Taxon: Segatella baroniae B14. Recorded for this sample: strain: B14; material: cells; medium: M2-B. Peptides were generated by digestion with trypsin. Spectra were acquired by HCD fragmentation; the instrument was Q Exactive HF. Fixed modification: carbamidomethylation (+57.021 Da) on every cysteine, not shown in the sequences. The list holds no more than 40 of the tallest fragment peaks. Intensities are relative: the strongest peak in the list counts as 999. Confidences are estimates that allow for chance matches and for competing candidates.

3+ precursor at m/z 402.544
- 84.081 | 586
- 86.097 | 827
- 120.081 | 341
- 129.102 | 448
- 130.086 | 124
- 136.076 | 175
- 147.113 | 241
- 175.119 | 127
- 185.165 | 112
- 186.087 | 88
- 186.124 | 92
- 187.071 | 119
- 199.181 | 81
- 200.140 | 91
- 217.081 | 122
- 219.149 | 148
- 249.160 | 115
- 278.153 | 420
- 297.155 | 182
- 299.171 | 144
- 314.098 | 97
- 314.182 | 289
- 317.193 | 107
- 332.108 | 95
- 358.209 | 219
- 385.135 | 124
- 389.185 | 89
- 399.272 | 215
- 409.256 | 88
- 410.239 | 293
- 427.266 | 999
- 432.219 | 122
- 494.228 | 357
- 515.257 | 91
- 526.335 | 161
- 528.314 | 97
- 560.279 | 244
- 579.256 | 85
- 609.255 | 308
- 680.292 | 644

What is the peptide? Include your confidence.
KGQLVADSEMK (prob. 99%)

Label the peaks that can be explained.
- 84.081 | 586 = imm. K-NH3
- 86.097 | 827 = imm. L/I
- 120.081 | 341 = ?
- 129.102 | 448 = y1-H2O
- 130.086 | 124 = y1-NH3
- 136.076 | 175 = ?
- 147.113 | 241 = y1
- 175.119 | 127 = ?
- 185.165 | 112 = ?
- 186.087 | 88 = internal GQ
- 186.124 | 92 = b2
- 187.071 | 119 = internal AD
- 199.181 | 81 = ?
- 200.140 | 91 = ?
- 217.081 | 122 = internal SE
- 219.149 | 148 = ?
- 249.160 | 115 = ?
- 278.153 | 420 = y2
- 297.155 | 182 = b3-NH3
- 299.171 | 144 = internal GQL
- 314.098 | 97 = internal DSE-H2O
- 314.182 | 289 = b3
- 317.193 | 107 = ?
- 332.108 | 95 = internal DSE
- 358.209 | 219 = ?
- 385.135 | 124 = ?
- 389.185 | 89 = y3-H2O
- 399.272 | 215 = a4
- 409.256 | 88 = b4-H2O
- 410.239 | 293 = b4-NH3
- 427.266 | 999 = b4
- 432.219 | 122 = ?
- 494.228 | 357 = y4
- 515.257 | 91 = ?
- 526.335 | 161 = b5
- 528.314 | 97 = ?
- 560.279 | 244 = ?
- 579.256 | 85 = ?
- 609.255 | 308 = y5
- 680.292 | 644 = y6

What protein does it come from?
Alpha-glucosidase (PBR_1636, D8DVM9), residues 620 to 630.